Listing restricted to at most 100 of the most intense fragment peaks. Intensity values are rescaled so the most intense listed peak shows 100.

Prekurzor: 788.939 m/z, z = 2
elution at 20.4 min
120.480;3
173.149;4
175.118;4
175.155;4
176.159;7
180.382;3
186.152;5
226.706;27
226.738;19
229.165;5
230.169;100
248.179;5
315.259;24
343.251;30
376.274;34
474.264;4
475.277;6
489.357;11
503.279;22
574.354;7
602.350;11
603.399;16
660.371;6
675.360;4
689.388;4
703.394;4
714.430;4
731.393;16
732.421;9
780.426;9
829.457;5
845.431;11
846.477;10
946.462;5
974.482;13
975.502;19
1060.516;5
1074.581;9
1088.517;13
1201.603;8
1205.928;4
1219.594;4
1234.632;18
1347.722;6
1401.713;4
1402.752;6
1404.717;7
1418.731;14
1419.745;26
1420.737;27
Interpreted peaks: 376.274 y1, 489.357 y2, 603.399 y3, 846.477 y5, 1074.581 y7, 1234.632 y8, 343.251 b1, 503.279 b2, 602.350 b3, 731.393 b4, 845.431 b5, 974.482 b6, 1088.517 b7, 1201.603 b8, 714.430 y4-H2O, 829.457 y5-NH3, 315.259 a1, 574.354 a3, 703.394 a4, 1060.516 a7, 780.426 prec-NH3++, 230.169 cleaved tag
Sequence: (+229.16)-IC(+57.02)VENENLK(+229.16)
Conf.: 99%
Other candidates: none
PTMs: a TMT 6/10/11-plex tag on the N-terminus, carbamidomethylation on C2 and a TMT 6/10/11-plex tag on K9
Molecular formula: C62[13C]8H119N15[15N]2O21S
Share of listed intensity explained: 61%
Bonds covered: 8 of 8
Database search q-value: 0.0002
Residues whose order the peaks leave open: none

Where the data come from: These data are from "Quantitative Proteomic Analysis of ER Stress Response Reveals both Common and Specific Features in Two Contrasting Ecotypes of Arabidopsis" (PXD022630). Species of origin: Arabidopsis thaliana. Recorded for this sample: material: whole seedlings. Proteins were subjected to digestion with trypsin. Fragmentation was carried out by HCD, with Q Exactive as the instrument.